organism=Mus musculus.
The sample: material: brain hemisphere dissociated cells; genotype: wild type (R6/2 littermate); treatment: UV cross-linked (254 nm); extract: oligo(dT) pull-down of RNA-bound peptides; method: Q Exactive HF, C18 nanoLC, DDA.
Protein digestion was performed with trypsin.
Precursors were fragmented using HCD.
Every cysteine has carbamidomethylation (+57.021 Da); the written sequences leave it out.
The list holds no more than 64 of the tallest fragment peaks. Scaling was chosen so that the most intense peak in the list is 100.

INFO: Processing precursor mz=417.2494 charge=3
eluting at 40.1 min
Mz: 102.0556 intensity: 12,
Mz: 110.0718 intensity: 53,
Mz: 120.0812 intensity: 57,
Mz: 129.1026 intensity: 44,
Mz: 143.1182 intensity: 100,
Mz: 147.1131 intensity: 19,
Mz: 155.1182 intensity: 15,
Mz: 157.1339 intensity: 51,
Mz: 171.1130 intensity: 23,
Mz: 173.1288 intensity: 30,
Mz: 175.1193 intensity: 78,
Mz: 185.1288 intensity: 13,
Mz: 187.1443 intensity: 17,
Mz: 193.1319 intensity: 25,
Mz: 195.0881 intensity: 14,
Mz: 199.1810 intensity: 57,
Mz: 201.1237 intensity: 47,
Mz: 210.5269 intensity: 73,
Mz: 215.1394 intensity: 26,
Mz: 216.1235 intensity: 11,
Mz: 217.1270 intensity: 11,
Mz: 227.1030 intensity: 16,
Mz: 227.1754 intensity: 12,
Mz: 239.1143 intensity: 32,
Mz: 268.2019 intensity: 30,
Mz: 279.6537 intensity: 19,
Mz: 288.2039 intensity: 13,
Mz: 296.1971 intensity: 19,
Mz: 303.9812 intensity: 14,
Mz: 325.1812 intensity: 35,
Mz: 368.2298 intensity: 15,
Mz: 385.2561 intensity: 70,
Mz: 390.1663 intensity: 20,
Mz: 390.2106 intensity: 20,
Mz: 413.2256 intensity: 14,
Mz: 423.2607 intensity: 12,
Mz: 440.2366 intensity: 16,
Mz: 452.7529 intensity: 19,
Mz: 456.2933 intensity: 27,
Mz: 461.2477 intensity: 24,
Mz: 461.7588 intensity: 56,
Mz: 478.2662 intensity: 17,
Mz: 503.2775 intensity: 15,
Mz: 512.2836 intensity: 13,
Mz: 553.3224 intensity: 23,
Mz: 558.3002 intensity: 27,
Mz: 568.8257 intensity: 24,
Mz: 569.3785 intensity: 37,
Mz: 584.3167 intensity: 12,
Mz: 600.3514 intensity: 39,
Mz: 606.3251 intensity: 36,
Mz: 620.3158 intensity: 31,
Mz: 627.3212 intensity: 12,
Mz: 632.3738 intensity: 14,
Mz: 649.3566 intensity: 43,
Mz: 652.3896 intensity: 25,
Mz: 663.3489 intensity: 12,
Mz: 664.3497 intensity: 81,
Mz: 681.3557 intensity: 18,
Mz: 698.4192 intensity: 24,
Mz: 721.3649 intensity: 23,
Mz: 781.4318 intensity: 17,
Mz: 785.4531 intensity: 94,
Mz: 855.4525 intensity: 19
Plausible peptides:
1) ILTHSELAPLR, confident
Chemical formula: C56H96N16O16
Precursor mass error: +5.9 ppm
Matched intensity: 35%
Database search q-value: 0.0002
Measured neutral mass: 1248.726 Da
Order taken from the database: none
What each peak is: imm. E (102.0556); imm. H (110.0718); y1 (175.1193); y3²⁺ (193.1319); a2 (199.1810); b2 (227.1754); y2 (288.2039); y3-NH3 (368.2298); y3 (385.2561); y8-H2O²⁺ (452.7529); y4 (456.2933); y8²⁺ (461.7588); y9-H2O²⁺ (503.2775); y9²⁺ (512.2836); y10²⁺ (568.8257); y5 (569.3785); b6-H2O (663.3489); b6 (681.3557); y6 (698.4192); y7 (785.4531)
Probable co-eluting peptide: LEDLEVIQHR (3+), giving y3 (440.2366); y4 (553.3224); y5 (652.3896); y6 (781.4318)